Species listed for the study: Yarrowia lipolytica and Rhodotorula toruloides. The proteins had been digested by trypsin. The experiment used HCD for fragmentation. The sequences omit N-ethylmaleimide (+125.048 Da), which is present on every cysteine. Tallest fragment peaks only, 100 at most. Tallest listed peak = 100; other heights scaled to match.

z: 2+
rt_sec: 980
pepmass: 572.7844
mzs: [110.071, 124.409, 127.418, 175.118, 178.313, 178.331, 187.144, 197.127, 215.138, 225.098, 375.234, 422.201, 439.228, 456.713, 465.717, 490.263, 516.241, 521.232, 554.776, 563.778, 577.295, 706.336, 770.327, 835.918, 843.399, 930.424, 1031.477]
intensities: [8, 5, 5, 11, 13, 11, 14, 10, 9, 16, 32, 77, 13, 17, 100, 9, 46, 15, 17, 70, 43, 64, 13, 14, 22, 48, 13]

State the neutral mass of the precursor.
1143.554 Da. Working: subtract the proton mass 1.00728 from the m/z, then multiply by 2.

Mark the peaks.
{"y1": 175.118, "y3": 375.234, "y4": 490.263, "y5": 577.295, "y6": 706.336, "y7": 843.399, "y7++": 422.201, "y8": 930.424, "y8++": 465.717, "y9": 1031.477, "y9++": 516.241, "b2": 215.138, "b4": 439.228, "b7": 770.327, "y8-H2O++": 456.713, "b2-H2O": 197.127, "a2": 187.144, "precursor-H2O++": 563.778, "int SH": 225.098, "H immonium": 110.071}

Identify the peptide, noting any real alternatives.
LTSHESDLSR
Certainty: 0.99
Alternative assignments: nothing close